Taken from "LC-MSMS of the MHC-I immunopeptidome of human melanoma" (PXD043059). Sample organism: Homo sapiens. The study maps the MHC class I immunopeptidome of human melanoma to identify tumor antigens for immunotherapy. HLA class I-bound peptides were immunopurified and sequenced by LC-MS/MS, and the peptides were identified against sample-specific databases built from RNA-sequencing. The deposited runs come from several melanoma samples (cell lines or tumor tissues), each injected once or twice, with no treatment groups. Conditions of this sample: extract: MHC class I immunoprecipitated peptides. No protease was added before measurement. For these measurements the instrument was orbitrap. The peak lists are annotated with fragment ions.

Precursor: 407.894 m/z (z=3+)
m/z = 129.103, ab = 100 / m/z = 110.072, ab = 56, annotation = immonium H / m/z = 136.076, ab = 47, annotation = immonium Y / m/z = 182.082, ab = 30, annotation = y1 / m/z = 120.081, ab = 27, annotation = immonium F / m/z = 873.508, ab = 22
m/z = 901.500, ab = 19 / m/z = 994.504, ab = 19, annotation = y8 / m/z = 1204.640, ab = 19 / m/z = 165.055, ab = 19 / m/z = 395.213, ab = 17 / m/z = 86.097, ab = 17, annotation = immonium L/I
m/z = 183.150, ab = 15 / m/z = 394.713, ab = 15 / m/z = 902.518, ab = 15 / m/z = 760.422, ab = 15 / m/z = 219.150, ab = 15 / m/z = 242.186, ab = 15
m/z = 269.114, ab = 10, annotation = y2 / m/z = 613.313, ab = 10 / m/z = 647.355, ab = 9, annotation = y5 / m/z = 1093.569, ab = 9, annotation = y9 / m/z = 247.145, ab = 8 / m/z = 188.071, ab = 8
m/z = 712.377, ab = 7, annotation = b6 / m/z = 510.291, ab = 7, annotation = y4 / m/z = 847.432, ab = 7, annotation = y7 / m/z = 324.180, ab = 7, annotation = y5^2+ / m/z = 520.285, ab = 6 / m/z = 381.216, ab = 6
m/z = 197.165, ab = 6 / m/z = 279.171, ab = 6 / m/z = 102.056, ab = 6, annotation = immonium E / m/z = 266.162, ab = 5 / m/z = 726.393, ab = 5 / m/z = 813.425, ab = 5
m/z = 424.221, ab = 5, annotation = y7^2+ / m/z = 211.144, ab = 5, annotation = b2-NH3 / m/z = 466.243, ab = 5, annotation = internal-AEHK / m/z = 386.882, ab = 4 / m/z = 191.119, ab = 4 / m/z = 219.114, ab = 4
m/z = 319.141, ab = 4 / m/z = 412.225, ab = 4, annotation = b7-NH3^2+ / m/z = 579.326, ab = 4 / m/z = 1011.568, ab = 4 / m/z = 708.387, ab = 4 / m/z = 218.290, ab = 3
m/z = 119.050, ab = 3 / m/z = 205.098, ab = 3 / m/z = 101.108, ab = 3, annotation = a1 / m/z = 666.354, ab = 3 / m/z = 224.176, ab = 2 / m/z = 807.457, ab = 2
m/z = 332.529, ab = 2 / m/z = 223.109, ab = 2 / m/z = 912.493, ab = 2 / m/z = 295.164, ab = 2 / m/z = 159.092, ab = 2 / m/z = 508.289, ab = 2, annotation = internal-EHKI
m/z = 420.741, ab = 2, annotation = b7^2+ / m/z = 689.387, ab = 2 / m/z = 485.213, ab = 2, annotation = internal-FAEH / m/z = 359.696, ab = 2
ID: KVFAEHKISY [0.99]
Formula: C58H88N14O15
Theoretical neutral mass: 1220.6554 Da
Bonds covered: 8 of 9
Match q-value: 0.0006
Taxon: Homo sapiens
Neutral mass: 1220.660 Da
Residues whose order the peaks leave open: A4-E5